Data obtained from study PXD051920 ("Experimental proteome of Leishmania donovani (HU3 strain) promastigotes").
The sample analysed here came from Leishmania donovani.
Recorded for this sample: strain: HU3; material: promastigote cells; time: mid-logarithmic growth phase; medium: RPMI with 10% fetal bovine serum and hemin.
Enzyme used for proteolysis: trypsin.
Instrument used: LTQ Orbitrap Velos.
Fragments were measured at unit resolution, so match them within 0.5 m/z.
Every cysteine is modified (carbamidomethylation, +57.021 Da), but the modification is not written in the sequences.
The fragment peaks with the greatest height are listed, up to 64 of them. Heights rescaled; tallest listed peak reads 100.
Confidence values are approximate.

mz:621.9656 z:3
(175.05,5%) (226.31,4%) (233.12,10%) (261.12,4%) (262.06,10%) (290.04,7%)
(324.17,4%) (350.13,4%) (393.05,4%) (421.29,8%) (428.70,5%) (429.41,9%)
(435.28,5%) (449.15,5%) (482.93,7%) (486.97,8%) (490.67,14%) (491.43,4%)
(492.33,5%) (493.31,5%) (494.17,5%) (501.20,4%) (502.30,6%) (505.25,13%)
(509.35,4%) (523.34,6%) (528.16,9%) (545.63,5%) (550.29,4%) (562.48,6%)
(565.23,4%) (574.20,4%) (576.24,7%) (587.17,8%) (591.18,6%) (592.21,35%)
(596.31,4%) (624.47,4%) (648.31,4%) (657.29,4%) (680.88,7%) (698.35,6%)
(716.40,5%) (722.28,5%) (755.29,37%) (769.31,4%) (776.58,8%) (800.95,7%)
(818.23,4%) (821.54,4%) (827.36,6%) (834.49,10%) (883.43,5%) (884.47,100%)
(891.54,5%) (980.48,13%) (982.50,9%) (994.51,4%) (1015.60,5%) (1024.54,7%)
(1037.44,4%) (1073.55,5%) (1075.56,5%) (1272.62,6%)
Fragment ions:
* 884.47 = b8
* 755.29 = y7
* 592.21 = y6
* 490.67 = y9++
* 505.25 = y5
* 980.48 = y9
* 262.06 = y2
* 233.12 = a2
* 421.29 = b3
* 502.30 = b4-H2O
* 1272.62 = b11
* 883.43 = y8
* 492.33 = a4
* 1075.56 = y10-H2O
* 722.28 = y14++
* 261.12 = b2
* 657.29 = b5
Match: IFCVHGGLPQYSGGEDK
Assignment confidence: 99%
Monoisotopic mass: 1862.8621 Da; Precursor error: +6.9 ppm; Neutral mass: 1862.875 Da; Order not fixed by the main ion series: I1-F2, V4-H5, G6-L8, G13-E15, D16-K17